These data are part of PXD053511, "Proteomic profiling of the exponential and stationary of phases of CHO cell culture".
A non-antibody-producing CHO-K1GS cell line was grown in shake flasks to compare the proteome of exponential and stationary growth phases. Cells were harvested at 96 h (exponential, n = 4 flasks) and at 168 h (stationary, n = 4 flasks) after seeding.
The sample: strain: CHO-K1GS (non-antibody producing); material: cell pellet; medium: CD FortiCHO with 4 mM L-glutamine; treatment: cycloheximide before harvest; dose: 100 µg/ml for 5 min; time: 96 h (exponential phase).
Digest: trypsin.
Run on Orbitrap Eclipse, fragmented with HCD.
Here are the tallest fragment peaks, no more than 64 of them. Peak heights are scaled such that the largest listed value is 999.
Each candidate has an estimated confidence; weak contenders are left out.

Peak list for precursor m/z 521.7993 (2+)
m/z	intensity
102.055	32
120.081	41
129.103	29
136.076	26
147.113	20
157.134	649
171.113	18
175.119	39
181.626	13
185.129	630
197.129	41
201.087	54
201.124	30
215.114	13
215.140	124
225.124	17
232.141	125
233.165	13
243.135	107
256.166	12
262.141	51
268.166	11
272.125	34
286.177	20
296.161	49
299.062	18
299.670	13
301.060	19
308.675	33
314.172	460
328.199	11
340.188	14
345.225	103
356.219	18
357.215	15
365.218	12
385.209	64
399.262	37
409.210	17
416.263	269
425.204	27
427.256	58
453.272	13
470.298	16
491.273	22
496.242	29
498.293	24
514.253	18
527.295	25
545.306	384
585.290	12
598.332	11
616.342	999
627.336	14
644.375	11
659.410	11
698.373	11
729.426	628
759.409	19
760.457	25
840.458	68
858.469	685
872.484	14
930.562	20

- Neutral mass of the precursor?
  1041.584 Da [(m/z − 1.00728) × 2].

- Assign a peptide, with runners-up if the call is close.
  1. ALEIAEALGR (99%)

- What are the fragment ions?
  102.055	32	imm. E
120.081	41	none
129.103	29	none
136.076	26	none
147.113	20	none
157.134	649	a2
171.113	18	internal LG
175.119	39	y1
181.626	13	none
185.129	630	b2
197.129	41	none
201.087	54	internal AE
201.124	30	none
215.114	13	y2-NH3
215.140	124	internal LE-CO
225.124	17	internal LE-H2O
232.141	125	y2
233.165	13	none
243.135	107	internal LE
256.166	12	none
262.141	51	none
268.166	11	none
272.125	34	internal AEA
286.177	20	a3
296.161	49	b3-H2O
299.062	18	none
299.670	13	y6-H2O^2+
301.060	19	none
308.675	33	y6^2+
314.172	460	b3
328.199	11	y3-NH3
340.188	14	none
345.225	103	y3
356.219	18	internal LEI
357.215	15	none
365.218	12	y7^2+
385.209	64	internal IAEA
399.262	37	a4
409.210	17	none
416.263	269	y4
425.204	27	none
427.256	58	b4
453.272	13	none
470.298	16	a5
491.273	22	none
496.242	29	none
498.293	24	b5
514.253	18	none
527.295	25	y5-H2O
545.306	384	y5
585.290	12	none
598.332	11	y6-H2O
616.342	999	y6
627.336	14	b6
644.375	11	none
659.410	11	none
698.373	11	b7
729.426	628	y7
759.409	19	none
760.457	25	none
840.458	68	y8-H2O
858.469	685	y8
872.484	14	none
930.562	20	none